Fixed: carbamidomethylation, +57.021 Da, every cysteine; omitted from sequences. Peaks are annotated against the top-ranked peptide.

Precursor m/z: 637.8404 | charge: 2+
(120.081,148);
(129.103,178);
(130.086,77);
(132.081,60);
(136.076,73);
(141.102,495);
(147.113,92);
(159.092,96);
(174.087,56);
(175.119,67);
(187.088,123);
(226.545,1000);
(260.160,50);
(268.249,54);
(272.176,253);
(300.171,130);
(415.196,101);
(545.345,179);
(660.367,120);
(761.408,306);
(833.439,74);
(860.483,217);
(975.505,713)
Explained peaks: immonium W = 159.092; y1 = 175.119; a2 = 272.176; b2 = 300.171; b3 = 415.196; y5 = 545.345; y6 = 660.367; y7 = 761.408; y8 = 860.483; y9 = 975.505
What it could be:
#1 LWDVTDASVLR [99%]
Modified residues: none | Calculated mass: 1273.6667 Da | Precursor error: -0.3 ppm | Backbone bonds with an ion: 6 of 10 | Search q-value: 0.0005 | Source protein: Uncharacterized protein (FOMPIDRAFT_1024294, S8FLV7) | Protein positions: 212-222 | Measured neutral mass: 1273.666 Da | Order not fixed by the main ion series: L1-W2, A7-L10

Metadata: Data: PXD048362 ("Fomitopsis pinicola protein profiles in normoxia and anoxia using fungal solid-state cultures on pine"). This sample is of Fomitopsis pinicola origin. The proteins underwent trypsin digestion. Which instrument? Orbitrap Exploris 480.